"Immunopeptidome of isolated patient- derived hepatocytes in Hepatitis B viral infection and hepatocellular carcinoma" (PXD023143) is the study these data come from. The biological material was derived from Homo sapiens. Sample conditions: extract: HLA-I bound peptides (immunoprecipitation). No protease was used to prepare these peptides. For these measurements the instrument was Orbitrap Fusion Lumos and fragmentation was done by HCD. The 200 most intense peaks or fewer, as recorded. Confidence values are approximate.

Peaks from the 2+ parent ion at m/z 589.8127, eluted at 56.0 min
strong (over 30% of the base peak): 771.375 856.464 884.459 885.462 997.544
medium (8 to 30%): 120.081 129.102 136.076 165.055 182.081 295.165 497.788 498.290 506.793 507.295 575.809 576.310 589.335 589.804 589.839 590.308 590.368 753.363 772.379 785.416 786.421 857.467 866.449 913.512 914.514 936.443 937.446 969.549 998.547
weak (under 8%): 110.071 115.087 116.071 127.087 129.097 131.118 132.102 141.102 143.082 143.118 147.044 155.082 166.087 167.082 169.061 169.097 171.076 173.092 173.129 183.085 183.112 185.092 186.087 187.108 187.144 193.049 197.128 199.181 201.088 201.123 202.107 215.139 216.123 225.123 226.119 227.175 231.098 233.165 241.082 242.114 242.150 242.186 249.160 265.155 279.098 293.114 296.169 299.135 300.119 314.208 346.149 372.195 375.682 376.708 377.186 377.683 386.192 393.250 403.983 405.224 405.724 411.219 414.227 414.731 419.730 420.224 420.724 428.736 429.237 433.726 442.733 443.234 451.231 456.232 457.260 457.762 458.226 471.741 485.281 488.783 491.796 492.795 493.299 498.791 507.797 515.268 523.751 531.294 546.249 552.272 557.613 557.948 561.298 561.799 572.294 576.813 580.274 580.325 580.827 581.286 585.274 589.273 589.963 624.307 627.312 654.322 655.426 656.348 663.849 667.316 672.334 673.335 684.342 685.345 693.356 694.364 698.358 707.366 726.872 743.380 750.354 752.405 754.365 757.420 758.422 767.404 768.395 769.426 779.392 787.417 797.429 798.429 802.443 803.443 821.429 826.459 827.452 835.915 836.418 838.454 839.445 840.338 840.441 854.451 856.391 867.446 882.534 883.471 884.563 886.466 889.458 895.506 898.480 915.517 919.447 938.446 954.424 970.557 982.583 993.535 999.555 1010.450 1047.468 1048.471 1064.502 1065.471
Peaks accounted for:
182.081	y1 +Y
295.165	y2 +L
993.535	y8
561.298	y9^2+ +Q
186.087	b2 +GQ
456.232	b4 +NR
585.274	b5 +E
684.342	b6 +V
771.375	b7 +S
386.192	b7^2+
884.459	b8 +I
442.733	b8^2+
997.544	b9 +L
169.061	b2-NH3
667.316	b6-NH3
753.363	b7-H2O
377.186	b7-H2O^2+
866.449	b8-H2O
433.726	b8-H2O^2+
656.348	a6
743.380	a7
856.464	a8
969.549	a9
314.208	int. SIL
429.237	int. EVSI
136.076	imm Y
183.085	y1 13C
296.169	y2 13C
561.799	y9^2+ 13C
685.345	b6 13C
754.365	b7-H2O 13C
772.379	b7 13C
857.467	a8 13C
867.446	b8-H2O 13C
885.462	b8 13C
886.466	b8 13C2
970.557	a9 13C
998.547	b9 13C
999.555	b9 13C2
Candidate sequences: {"GQNREVSILY": "99%"}
Modified residues: none
Chemical formula: C51H83N15O17
Monoisotopic mass: 1177.6091 Da
Precursor error: +1.5 ppm
Matched intensity: 42%
Bond coverage: 8 of 9
Neutral mass: 1177.611 Da